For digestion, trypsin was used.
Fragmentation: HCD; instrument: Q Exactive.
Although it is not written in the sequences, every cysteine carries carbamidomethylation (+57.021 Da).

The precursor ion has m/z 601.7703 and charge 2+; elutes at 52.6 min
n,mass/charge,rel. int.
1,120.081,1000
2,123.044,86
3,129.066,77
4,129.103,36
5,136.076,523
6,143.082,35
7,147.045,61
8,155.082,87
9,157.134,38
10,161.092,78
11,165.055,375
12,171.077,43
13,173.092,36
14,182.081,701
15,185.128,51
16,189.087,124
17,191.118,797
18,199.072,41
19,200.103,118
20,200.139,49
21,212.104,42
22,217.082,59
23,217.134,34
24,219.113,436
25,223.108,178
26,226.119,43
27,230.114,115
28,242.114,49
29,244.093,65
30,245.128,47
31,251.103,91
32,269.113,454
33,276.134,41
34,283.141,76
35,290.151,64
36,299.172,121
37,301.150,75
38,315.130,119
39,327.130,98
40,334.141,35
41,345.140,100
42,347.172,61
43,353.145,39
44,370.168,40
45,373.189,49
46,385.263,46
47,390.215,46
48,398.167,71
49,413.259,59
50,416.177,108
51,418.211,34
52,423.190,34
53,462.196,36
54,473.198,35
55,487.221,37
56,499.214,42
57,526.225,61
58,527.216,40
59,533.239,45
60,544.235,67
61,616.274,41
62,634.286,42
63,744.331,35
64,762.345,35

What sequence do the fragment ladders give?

Precursor (2+) at m/z 601.7703: neutral mass 1201.526 Da.

y series (read from the C-terminus; start 19.018, water plus a proton):
y1 182.081: +163.063 = Y
y2 269.113: +87.032 = S
y3 370.168: +101.055 = T
Interval from the last y ion to the full peptide (MH+): 832.37 = an unassigned stretch

b series from the N-terminal end, starting value H+ (1.007):
b2 219.113: +218.106 = a gap that fits A + F (order open)
b3 290.151: +71.038 = A
b4 347.172: +57.021 = G
b5 418.211: +71.039 = A
b6 533.239: +115.028 = D
b7 634.286: +101.047 = T
b8 762.345: +128.059 = Q

Between the cleavages of b 762.345 and y 370.168, by the precursor mass: 71.03 = A

Combined: {218.106}AGADTQATSY. These steps give only the mass of each gap.

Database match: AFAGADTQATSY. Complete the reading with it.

218.106: AF, 218.106 by calculation
The whole peptide comes to 1201.525 Da, against 1201.526 measured.

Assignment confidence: 0.99
Explained peaks: 120.081 is imm. F, 191.118 is a2, 182.081 is y1, 136.076 is imm. Y, 269.113 is y2, 219.113 is b2, 189.087 is int(TS), 315.130 is int(AGAD), 200.103 is int(QA), 230.114 is int(TQ), 416.177 is int(ADTQ), 345.140 is int(DTQ), 327.130 is int(DTQ-H2O), 251.103 is y2-H2O, 155.082 is int(AT-H2O), 161.092 is int(TS-CO), 129.066 is int(AG), 283.141 is int(TQA-H2O), 301.150 is int(TQA), 244.093 is int(GAD), 290.151 is b3, 347.172 is b4, 217.082 is int(DT), 390.215 is a5, 533.239 is b6, 171.077 is int(TS-H2O), 212.104 is int(TQ-H2O), 634.286 is b7, 199.072 is int(DT-H2O), 276.134 is int(FAG), 616.274 is b7-H2O, 370.168 is y3, 173.092 is int(AT), 744.331 is b8-H2O, 762.345 is b8, 423.190 is y4-H2O, 418.211 is b5